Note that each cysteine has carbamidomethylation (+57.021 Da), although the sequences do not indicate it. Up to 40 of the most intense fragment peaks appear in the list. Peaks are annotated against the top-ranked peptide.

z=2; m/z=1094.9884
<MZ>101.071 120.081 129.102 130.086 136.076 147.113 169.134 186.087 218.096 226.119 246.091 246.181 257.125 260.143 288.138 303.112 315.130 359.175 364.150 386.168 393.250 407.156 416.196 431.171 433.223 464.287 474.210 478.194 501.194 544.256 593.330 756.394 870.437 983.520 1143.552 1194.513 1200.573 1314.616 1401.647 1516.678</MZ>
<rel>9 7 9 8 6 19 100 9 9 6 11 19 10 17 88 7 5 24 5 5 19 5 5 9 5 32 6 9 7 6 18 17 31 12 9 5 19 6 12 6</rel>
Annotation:
- 147.11: y1+ +K
- 246.18: y2+ +V
- 393.25: y3+ +F
- 464.29: y4+ +A
- 593.33: y5+ +E
- 756.39: y6+ +Y
- 870.44: y7+ +N
- 983.52: y8+ +I
- 1143.55: y9+ +C
- 1200.57: y10+ +G
- 1314.62: y11+ +N
- 1401.65: y12+ +S
- 1516.68: y13+ +D
- 288.14: b2+ +[Carbamyl]-LM
- 359.18: b3+ +A
- 416.20: b4+ +G
- 544.26: b5+ +Q
- 130.09: y1-NH3+
- 129.10: a1+
- 260.14: a2+
- 186.09: int(GQ)
- 257.13: int(AGQ)
- 315.13: int(GQE)
- 364.15: int(YEA)
- 386.17: int(AGQE)
- 407.16: int(NYE)
- 478.19: int(NYEA)
- 101.07: imm(Q)
- 120.08: imm(F)
- 136.08: imm(Y)
Proposed sequence: [Carbamyl]-LMAGQEDSNGCINYEAFVK
How sure: secure
Formula: C92H141N25O33S2 | Calculated mass: 2187.9565 Da | Mass error: +2.6 ppm | Explained intensity: 73% | Backbone bonds with an ion: 17 of 18 | Precursor neutral mass: 2187.962 Da

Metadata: The sample is from Homo sapiens. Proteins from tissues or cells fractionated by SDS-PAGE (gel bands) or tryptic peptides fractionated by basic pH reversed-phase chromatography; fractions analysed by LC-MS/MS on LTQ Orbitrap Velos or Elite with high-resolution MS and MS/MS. Conditions of this sample: clinical group: histologically normal; time: adult; material: heart; extract: SDS-PAGE gel protein fractionation; method: gel fractionation, LTQ Orbitrap Velos; fraction: 20. The fragmentation method was HCD.